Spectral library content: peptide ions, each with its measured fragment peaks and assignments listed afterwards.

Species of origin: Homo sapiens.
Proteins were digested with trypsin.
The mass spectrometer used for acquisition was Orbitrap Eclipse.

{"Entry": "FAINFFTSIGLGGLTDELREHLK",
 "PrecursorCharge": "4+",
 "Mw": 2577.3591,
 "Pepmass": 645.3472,
 "msms": [[173.128,438],[181.540,4126],[181.545,5283],[181.549,425],[184.073,889],[191.118,403,"a2"],[219.113,587,"b2"],[228.134,362,"int. IN"],[260.197,409,"y2"],[446.240,458,"b4"],[446.721,763],[455.727,627],[549.784,420],[570.804,843,"y9^2"],[593.308,986,"b5"],[625.828,621],[641.094,367,"precursor-NH3^4"],[641.346,381,"precursor-NH3^4+i"],[641.596,550,"precursor-NH3^4+2i"],[641.846,453,"precursor-NH3^4+3i"],[655.857,1363,"y11^2"],[656.358,1826,"y11^2+i"],[684.367,8505,"y12^2"],[740.377,552,"b6"],[740.909,1784,"y13^2"],[760.912,412,"y14-NH3^2"],[769.420,9999,"y14^2"],[799.106,385],[825.962,768,"y15^2"],[826.463,1329,"y15^2+i"],[869.478,1307,"y16^2"],[892.433,474],[910.445,1129,"b8-H2O"],[920.002,469,"y17^2"],[920.503,1660],[924.527,331,"y7"],[928.454,826,"b8"],[1039.552,356,"y8"],[1098.559,526,"b10"],[1140.599,442,"y9"]]}
Match confidence: near certain, 99%

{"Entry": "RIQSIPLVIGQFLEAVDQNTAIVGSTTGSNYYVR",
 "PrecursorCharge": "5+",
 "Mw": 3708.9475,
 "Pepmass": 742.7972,
 "msms": [[175.119,1236,"y1"],[181.542,3476],[274.187,856,"y2"],[299.171,1091,"int. IGQ"],[348.213,2138,"b6^2"],[404.755,1064,"b7^2"],[437.251,1737,"y3"],[454.290,4057,"b8^2"],[467.272,735,"b4-H2O"],[480.232,801,"y8^2"],[485.283,1842,"b4"],[510.832,2319,"b9^2"],[539.342,1388,"b10^2"],[570.372,1094,"a5"],[598.367,8881,"b5"],[600.314,1616,"y4"],[608.376,978,"int. PLVIGQ"],[643.308,810,"y12-H2O^2"],[652.317,948,"y12^2"],[676.906,3003,"b12^2"],[714.357,1407,"y5"],[733.448,1025,"b13^2"],[745.387,793],[797.969,787,"b14^2"],[801.388,2475,"y6"],[808.504,6957,"b7"],[833.487,1018,"b15^2"],[858.410,8202,"y7"],[907.572,9999,"b8"],[959.457,4655,"y8"],[997.570,804],[1020.656,2270,"b9"],[1060.505,1615,"y9"],[1077.677,962,"b10"],[1147.537,1687,"y10"],[1168.537,954],[1186.547,886,"y11-H2O"],[1204.558,5737,"y11"],[1205.735,846,"b11"],[1303.627,2702,"y12"]]}
Match confidence: near certain, 99%